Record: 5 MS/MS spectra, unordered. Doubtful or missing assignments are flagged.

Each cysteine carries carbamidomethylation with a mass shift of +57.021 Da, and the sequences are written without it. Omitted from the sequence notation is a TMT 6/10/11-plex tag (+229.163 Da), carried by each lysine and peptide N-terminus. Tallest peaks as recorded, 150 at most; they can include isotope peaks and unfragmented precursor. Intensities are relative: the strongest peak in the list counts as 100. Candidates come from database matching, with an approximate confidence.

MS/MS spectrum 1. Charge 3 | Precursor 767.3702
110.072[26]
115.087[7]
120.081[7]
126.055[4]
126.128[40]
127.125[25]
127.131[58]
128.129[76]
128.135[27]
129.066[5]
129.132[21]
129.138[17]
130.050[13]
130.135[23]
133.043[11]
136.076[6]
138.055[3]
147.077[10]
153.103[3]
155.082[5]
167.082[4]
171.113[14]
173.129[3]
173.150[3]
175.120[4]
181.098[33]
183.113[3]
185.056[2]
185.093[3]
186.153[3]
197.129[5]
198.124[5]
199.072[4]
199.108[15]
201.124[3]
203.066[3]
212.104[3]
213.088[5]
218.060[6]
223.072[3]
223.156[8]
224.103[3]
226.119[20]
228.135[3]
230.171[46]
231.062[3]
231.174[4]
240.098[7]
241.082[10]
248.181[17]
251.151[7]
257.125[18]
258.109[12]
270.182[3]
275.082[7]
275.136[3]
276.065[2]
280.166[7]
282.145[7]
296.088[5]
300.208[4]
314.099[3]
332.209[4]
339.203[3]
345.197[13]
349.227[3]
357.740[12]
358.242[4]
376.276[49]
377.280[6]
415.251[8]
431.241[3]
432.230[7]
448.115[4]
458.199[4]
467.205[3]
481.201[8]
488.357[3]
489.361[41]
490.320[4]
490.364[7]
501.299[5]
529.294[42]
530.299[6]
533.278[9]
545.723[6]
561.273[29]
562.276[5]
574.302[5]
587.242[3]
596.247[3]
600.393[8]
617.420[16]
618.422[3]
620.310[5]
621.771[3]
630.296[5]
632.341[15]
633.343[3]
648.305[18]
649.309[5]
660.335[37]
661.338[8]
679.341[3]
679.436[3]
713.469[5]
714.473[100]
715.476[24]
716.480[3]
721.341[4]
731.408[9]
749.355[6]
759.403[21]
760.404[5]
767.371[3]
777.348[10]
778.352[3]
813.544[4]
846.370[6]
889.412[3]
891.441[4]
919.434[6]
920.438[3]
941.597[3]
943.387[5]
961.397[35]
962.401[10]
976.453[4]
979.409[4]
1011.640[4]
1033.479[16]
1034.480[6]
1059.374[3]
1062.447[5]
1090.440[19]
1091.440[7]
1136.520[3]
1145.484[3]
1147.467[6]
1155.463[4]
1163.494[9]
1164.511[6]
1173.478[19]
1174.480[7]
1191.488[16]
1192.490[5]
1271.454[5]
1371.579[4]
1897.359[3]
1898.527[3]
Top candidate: DSESES[Phospho]DETPTVPQLK (prob. 99%)
Theoretical neutral mass: 2299.0874 Da | Intensity explained: 54% | Taxon: Mus musculus | Precursor neutral mass: 2299.089 Da
Annotated peaks: 126.128: tag reporter, 127.125: tag reporter, 127.131: tag reporter, 128.129: tag reporter, 128.135: tag reporter, 129.132: tag reporter, 129.138: tag reporter, 130.135: tag reporter, 230.171: tag ion, 231.174: tag ion isotope, 339.203: internal PQL, 345.197: b1, 349.227: y4-NH3++, 357.740: y4++, 358.242: y4++ isotope, 376.276: y1, 377.280: y1 isotope, 432.230: b2, 489.361: y2, 490.364: y2 isotope, 533.278: a3, 561.273: b3, 562.276: b3 isotope, 600.393: y3-NH3, 617.420: y3, 618.422: y3 isotope, 620.310: a4, 630.296: b4-H2O, 648.305: b4, 649.309: b4 isotope, 714.473: y4, 715.476: y4 isotope, 716.480: y4 2nd isotope, 749.355: a5, 767.371: precursor+++, 777.348: b5, 778.352: b5 isotope, 813.544: y5, 846.370: b6-H3PO4, 961.397: b7-H3PO4, 962.401: b7-H3PO4 isotope, 1011.640: y7, 1059.374: b7, 1090.440: b8-H3PO4, 1091.440: b8-H3PO4 isotope, 1191.488: b9-H3PO4, 1192.490: b9-H3PO4 isotope, 1271.454: b9-H2O

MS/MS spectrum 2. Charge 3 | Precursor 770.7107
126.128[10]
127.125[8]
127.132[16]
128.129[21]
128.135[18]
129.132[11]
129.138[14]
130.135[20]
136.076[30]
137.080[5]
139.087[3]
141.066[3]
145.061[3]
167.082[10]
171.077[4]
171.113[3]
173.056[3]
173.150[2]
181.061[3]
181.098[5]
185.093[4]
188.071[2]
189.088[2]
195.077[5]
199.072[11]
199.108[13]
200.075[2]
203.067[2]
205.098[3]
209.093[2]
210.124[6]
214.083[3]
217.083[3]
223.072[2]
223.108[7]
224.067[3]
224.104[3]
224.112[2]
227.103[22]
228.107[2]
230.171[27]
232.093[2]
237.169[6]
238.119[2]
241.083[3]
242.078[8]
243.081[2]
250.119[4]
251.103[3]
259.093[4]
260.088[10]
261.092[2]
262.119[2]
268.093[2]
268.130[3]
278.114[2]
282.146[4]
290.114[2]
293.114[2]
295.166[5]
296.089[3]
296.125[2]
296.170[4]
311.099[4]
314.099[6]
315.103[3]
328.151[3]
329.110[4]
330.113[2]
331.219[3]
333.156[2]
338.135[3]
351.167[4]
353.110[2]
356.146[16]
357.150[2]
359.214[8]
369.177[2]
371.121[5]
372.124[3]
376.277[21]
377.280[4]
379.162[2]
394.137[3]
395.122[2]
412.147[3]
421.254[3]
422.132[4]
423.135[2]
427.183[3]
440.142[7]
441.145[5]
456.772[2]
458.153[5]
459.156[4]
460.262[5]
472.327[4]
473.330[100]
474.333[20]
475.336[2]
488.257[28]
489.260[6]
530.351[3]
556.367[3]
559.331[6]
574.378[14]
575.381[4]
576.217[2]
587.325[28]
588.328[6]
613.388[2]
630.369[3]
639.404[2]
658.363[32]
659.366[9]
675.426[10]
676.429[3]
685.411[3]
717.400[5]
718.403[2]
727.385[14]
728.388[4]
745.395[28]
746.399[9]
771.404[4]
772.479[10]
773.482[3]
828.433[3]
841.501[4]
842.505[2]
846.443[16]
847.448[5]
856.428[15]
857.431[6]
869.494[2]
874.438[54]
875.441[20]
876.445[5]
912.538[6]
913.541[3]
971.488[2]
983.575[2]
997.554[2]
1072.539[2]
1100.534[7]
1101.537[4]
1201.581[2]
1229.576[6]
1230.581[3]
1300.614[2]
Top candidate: EEVASEPEEAAS[Phospho]PTTPK (prob. 99%)
Theoretical neutral mass: 2309.1081 Da | Intensity explained: 75% | Taxon: Mus musculus | Precursor neutral mass: 2309.110 Da
Annotated peaks: 126.128: tag reporter, 127.125: tag reporter, 127.132: tag reporter, 128.129: tag reporter, 128.135: tag reporter, 129.132: tag reporter, 129.138: tag reporter, 130.135: tag reporter, 171.113: internal VA, 181.098: internal PT-H2O, 189.088: internal SE-CO, 199.072: internal SE-H2O, 199.108: internal PT, 200.075: internal SE-H2O isotope, 209.093: internal EP-H2O, 217.083: internal SE, 227.103: internal EP, 228.107: internal EP isotope, 230.171: tag ion, 237.169: y2++, 241.083: internal EE-H2O, 259.093: internal EE, 331.219: a1, 338.135: internal EPE-H2O, 356.146: internal EPE, 357.150: internal EPE isotope, 359.214: b1, 376.277: y1, 377.280: y1 isotope, 421.254: y6-H3PO4++, 427.183: internal PEEA, 456.772: y7-H3PO4++, 460.262: a2, 473.330: y2, 474.333: y2 isotope, 475.336: y2 2nd isotope, 488.257: b2, 489.260: b2 isotope, 556.367: y3-H2O, 559.331: a3, 574.378: y3, 575.381: y3 isotope, 587.325: b3, 588.328: b3 isotope, 630.369: a4, 658.363: b4, 659.366: b4 isotope, 675.426: y4, 676.429: y4 isotope, 717.400: a5, 718.403: a5 isotope, 727.385: b5-H2O, 728.388: b5-H2O isotope, 745.395: b5, 746.399: b5 isotope, 772.479: y5, 773.482: y5 isotope, 841.501: y6-H3PO4, 842.505: y6-H3PO4 isotope, 846.443: a6, 847.448: a6 isotope, 856.428: b6-H2O, 857.431: b6-H2O isotope, 874.438: b6, 875.441: b6 isotope, 876.445: b6 2nd isotope, 912.538: y7-H3PO4, 913.541: y7-H3PO4 isotope, 971.488: b7, 983.575: y8-H3PO4, 1072.539: a8, 1100.534: b8, 1101.537: b8 isotope, 1201.581: a9, 1229.576: b9, 1230.581: b9 isotope, 1300.614: b10

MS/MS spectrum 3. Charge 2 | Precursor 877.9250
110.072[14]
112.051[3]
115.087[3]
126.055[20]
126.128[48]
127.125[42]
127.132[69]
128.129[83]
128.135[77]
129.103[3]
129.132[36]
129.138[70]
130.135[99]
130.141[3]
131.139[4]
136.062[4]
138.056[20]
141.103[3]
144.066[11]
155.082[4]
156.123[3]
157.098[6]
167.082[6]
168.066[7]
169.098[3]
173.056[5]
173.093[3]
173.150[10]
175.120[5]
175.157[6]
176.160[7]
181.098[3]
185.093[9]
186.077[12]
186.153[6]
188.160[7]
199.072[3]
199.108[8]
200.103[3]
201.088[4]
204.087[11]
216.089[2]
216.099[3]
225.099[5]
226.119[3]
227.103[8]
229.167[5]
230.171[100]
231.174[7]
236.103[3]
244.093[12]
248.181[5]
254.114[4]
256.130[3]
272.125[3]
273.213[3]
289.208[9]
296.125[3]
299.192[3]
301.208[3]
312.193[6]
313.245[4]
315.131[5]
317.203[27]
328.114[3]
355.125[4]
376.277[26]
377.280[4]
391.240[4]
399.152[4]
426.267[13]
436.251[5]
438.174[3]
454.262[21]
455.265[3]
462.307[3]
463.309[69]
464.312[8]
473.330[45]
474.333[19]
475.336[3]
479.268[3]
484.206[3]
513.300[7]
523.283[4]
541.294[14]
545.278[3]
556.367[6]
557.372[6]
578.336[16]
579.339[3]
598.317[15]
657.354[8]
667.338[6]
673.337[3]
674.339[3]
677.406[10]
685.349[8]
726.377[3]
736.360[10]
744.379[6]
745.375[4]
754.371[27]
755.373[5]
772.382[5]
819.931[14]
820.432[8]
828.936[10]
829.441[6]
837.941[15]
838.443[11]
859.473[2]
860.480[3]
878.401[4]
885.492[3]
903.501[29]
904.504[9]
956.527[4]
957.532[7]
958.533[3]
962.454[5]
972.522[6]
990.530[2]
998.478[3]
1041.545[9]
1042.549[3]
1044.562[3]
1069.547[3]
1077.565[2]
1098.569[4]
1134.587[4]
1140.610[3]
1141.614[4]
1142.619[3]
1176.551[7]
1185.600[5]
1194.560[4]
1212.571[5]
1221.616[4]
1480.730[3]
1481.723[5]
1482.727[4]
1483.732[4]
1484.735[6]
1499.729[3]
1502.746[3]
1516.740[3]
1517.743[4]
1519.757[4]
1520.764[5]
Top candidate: SHSGSS[Phospho]PEVDSK (prob. 98%)
Theoretical neutral mass: 1753.8290 Da | Intensity explained: 63% | Taxon: Mus musculus | Precursor neutral mass: 1753.835 Da
Annotated peaks: 110.072: immonium H, 126.128: tag reporter, 127.125: tag reporter, 127.132: tag reporter, 128.129: tag reporter, 128.135: tag reporter, 129.132: tag reporter, 129.138: tag reporter, 130.135: tag reporter, 130.141: tag reporter, 131.139: tag reporter, 230.171: tag ion, 231.174: tag ion isotope, 289.208: a1, 317.203: b1, 376.277: y1, 377.280: y1 isotope, 426.267: a2, 436.251: b2-H2O, 454.262: b2, 455.265: b2 isotope, 463.309: y2, 464.312: y2 isotope, 513.300: a3, 523.283: b3-H2O, 541.294: b3, 578.336: y3, 579.339: y3 isotope, 598.317: b4, 657.354: a5, 667.338: b5-H2O, 677.406: y4, 685.349: b5, 754.371: b6-H3PO4, 755.373: b6-H3PO4 isotope, 828.936: precursor-H3PO4++, 829.441: precursor-H3PO4++ isotope, 885.492: y6-H2O, 903.501: y6, 904.504: y6 isotope, 972.522: y7-H3PO4, 1194.560: b10-H3PO4

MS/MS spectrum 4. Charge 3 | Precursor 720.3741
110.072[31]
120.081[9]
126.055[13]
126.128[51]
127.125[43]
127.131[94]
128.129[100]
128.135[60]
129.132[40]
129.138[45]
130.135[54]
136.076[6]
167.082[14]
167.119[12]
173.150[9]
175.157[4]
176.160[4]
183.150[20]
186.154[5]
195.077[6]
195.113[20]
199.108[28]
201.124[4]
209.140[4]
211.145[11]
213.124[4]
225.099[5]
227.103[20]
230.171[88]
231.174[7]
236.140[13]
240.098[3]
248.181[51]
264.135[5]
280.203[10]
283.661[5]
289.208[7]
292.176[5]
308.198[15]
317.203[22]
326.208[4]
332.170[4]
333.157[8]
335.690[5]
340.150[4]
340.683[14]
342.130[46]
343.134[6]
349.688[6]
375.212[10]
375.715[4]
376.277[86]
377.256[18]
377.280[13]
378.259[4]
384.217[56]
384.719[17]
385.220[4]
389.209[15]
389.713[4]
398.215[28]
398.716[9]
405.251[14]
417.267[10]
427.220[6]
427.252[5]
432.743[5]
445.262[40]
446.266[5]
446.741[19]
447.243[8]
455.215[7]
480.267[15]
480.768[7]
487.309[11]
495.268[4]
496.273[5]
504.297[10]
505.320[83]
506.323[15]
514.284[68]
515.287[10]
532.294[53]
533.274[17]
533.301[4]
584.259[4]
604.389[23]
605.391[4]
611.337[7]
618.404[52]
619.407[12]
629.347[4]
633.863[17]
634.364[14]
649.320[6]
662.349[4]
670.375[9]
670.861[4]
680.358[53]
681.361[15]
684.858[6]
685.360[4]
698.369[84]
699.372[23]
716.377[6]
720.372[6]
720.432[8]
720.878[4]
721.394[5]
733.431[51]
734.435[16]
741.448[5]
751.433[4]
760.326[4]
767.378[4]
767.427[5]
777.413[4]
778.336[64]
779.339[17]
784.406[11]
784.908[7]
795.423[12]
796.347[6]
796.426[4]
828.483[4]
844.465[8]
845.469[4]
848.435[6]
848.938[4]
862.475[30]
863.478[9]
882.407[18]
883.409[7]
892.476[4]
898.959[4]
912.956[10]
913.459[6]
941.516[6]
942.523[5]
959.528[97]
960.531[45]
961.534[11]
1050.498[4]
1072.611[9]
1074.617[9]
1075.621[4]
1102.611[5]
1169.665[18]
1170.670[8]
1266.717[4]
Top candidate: SQSPS[Phospho]PPPLPEDLEK (prob. 90%); SQS[Phospho]PSPPPLPEDLEK (prob. 5%)
The fragments leave the site open.
Theoretical neutral mass: 2158.0965 Da | Intensity explained: 72% | Taxon: Mus musculus | Precursor neutral mass: 2158.100 Da
Annotated peaks (top candidate): 126.128: tag reporter, 127.125: tag reporter, 127.131: tag reporter, 128.129: tag reporter, 128.135: tag reporter, 129.132: tag reporter, 129.138: tag reporter, 130.135: tag reporter, 167.119: internal PP-CO, 183.150: internal PL-CO, 195.113: internal PP, 199.108: internal PE-CO, 211.145: internal PL, 227.103: internal PE, 230.171: tag ion, 231.174: tag ion isotope, 289.208: a1, 308.198: internal PPL, 317.203: b1, 342.130: internal PED, 343.134: internal PED isotope, 376.277: y1, 377.280: y1 isotope, 405.251: internal PPPL, 417.267: a2, 427.252: b2-H2O, 445.262: b2, 446.266: b2 isotope, 455.215: internal LPED, 480.267: y6++, 480.768: y6++ isotope, 487.309: y2-H2O, 504.297: a3, 505.320: y2, 506.323: y2 isotope, 514.284: b3-H2O, 515.287: b3-H2O isotope, 532.294: b3, 533.301: b3 isotope, 584.259: internal PEDLE, 611.337: b4-H2O, 618.404: y3, 619.407: y3 isotope, 629.347: b4, 633.863: y9++, 634.364: y9++ isotope, 649.320: internal PPLPED, 698.369: b5-H3PO4, 699.372: b5-H3PO4 isotope, 720.372: precursor+++, 733.431: y4, 734.435: y4 isotope, 778.336: b5-H2O, 779.339: b5-H2O isotope, 795.423: b6-H3PO4, 796.347: b5, 796.426: b6-H3PO4 isotope, 844.465: y5-H2O, 845.469: y5-H2O isotope, 862.475: y5, 863.478: y5 isotope, 892.476: b7-H3PO4, 912.956: y14-H2O++, 913.459: y14-H2O++ isotope, 941.516: y6-H2O, 942.523: y6-H2O isotope, 959.528: y6, 960.531: y6 isotope, 961.534: y6 2nd isotope, 1072.611: y7, 1102.611: b9-H3PO4, 1169.665: y8, 1170.670: y8 isotope, 1266.717: y9

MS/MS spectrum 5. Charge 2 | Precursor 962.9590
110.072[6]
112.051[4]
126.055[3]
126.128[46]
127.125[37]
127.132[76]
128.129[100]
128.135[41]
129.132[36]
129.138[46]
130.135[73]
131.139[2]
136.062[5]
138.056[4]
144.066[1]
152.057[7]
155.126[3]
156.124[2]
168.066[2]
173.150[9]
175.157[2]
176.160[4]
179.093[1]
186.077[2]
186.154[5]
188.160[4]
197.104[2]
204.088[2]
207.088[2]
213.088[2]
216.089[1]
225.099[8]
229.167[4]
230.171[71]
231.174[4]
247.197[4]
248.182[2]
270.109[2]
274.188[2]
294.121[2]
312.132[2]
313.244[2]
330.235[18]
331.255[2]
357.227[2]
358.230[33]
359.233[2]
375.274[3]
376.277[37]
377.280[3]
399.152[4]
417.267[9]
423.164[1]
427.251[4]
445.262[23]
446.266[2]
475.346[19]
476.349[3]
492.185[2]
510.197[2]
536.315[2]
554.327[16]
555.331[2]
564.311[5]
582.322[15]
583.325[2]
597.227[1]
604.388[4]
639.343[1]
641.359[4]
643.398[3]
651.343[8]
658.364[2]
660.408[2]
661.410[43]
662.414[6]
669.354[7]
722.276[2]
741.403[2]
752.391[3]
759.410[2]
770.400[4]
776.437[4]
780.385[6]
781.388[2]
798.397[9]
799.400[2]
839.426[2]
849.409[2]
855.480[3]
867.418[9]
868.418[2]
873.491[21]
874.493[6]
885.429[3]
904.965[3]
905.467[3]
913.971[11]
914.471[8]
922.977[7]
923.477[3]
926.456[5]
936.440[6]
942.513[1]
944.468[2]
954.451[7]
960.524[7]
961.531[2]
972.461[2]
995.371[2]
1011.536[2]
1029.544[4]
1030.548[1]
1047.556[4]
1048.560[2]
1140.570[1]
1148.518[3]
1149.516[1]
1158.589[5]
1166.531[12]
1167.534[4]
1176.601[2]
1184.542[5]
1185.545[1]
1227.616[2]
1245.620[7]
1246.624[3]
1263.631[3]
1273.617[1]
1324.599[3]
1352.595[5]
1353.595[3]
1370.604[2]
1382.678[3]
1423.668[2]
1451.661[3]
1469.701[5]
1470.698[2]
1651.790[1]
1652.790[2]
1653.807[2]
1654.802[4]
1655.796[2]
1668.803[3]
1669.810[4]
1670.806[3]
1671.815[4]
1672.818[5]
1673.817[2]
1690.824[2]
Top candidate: QSHSESS[Phospho]PDGEVK (prob. 65%); QSHSES[Phospho]SPDGEVK (prob. 30%)
The fragments leave the site open.
Taxon: Mus musculus | Precursor neutral mass: 1923.903 Da
Annotated peaks (top candidate): 110.072: immonium H, 126.128: tag reporter, 127.125: tag reporter, 127.132: tag reporter, 128.129: tag reporter, 128.135: tag reporter, 129.132: tag reporter, 129.138: tag reporter, 130.135: tag reporter, 131.139: tag reporter, 197.104: internal SH-CO, 207.088: internal SH-H2O, 213.088: internal PD, 225.099: internal SH, 230.171: tag ion, 231.174: tag ion isotope, 270.109: internal PDG, 294.121: internal SHS-H2O, 312.132: internal SHS, 330.235: a1, 358.230: b1, 359.233: b1 isotope, 376.277: y1, 377.280: y1 isotope, 399.152: internal PDGE, 417.267: a2, 427.251: b2-H2O, 445.262: b2, 446.266: b2 isotope, 475.346: y2, 476.349: y2 isotope, 554.327: a3, 555.331: a3 isotope, 564.311: b3-H2O, 582.322: b3, 583.325: b3 isotope, 604.388: y3, 641.359: a4, 643.398: y4-H2O, 651.343: b4-H2O, 661.410: y4, 662.414: y4 isotope, 669.354: b4, 759.410: y5-NH3, 770.400: a5, 776.437: y5, 780.385: b5-H2O, 781.388: b5-H2O isotope, 798.397: b5, 799.400: b5 isotope, 855.480: y6-H2O, 867.418: b6-H2O, 868.418: b6-H2O isotope, 873.491: y6, 874.493: y6 isotope, 885.429: b6, 913.971: precursor-H3PO4++, 914.471: precursor-H3PO4++ isotope, 942.513: y7-H3PO4, 954.451: precursor-NH3++, 1029.544: y8-H3PO4, 1030.548: y8-H3PO4 isotope, 1158.589: y9-H3PO4, 1166.531: b9-H3PO4, 1167.534: b9-H3PO4 isotope, 1245.620: y10-H3PO4, 1246.624: y10-H3PO4 isotope, 1352.595: b11-H3PO4, 1353.595: b11-H3PO4 isotope, 1382.678: y11-H3PO4, 1451.661: b12-H3PO4, 1469.701: y12-H3PO4, 1470.698: y12-H3PO4 isotope

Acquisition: Species of origin: Mus musculus.